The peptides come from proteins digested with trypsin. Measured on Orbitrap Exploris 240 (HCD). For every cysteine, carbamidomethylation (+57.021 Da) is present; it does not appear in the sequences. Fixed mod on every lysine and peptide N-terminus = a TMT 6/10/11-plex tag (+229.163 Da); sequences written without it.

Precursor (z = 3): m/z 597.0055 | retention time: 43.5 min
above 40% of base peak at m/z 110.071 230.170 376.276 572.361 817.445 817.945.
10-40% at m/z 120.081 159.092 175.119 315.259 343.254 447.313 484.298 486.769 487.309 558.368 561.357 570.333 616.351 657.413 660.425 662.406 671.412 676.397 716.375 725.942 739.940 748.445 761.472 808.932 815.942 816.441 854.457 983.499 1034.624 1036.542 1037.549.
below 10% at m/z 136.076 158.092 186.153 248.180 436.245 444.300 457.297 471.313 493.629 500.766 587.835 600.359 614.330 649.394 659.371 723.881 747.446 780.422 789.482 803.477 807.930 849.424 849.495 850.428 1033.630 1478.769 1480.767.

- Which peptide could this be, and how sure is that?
  IQERDELNWK (prob. 99%)

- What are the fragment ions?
  159.092  immonium W
230.170  whole tag
315.259  a1+
343.254  b1+
376.276  y1+
436.245  b5++
471.313  b2+
500.766  b6++
572.361  a3+
600.359  b3+
614.330  b8++
659.371  y3-NH3+
676.397  y3+
723.881  y9++
789.482  y4+
854.457  b5-NH3+
983.499  b6-NH3+

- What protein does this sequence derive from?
  Alpha-2-macroglobulin receptor-associated protein (Lrpap1, P55302), residues 88 to 97.

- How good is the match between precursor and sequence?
  Calculated m/z: 597.0051; error: +0.6 ppm.